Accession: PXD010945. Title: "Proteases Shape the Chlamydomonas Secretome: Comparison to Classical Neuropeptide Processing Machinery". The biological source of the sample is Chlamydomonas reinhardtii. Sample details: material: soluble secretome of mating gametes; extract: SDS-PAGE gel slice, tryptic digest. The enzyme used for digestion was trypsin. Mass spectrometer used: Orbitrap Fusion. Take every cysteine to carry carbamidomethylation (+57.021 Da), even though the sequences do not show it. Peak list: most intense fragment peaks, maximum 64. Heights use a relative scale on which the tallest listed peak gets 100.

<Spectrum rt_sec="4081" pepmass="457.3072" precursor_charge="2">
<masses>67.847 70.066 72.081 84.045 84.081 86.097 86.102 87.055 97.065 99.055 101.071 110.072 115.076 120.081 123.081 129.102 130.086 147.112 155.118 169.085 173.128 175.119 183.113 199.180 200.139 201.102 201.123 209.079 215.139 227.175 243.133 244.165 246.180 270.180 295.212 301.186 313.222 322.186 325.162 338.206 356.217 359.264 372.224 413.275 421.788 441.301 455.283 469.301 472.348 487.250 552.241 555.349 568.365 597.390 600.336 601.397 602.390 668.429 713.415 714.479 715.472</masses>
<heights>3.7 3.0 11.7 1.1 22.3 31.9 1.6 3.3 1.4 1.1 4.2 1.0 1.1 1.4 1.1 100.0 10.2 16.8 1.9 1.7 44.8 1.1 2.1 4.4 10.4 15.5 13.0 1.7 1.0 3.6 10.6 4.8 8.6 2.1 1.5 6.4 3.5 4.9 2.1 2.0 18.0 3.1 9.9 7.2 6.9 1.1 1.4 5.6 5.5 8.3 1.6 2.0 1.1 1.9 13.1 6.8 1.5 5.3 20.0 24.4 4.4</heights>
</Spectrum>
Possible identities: {"AKLELLVK": "firm, 99%"}
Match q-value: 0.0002; Protein: Uncharacterized protein (CHLRE_09g393200v5, A0A2K3DDD4); Taxon: Chlamydomonas reinhardtii
Peak assignments: 72.081 [Imm-V]; 84.045 [Imm-E-H2O]; 84.081 [Imm-K-NH3]; 86.097 [Imm-L/I]; 129.102 [y1-H2O]; 130.086 [y1-NH3]; 147.112 [y1]; 183.113 [b2-NH3]; 200.139 [b2]; 246.180 [y2]; 295.212 [b3-H2O]; 313.222 [b3]; 338.206 [internal LEL-H2O]; 356.217 [internal LEL]; 359.264 [y3]; 413.275 [y7-NH3^2]; 421.788 [y7^2]; 455.283 [internal ELLV]; 469.301 [internal LELL]; 472.348 [y4]; 555.349 [b5]; 668.429 [b6]; 714.479 [y6]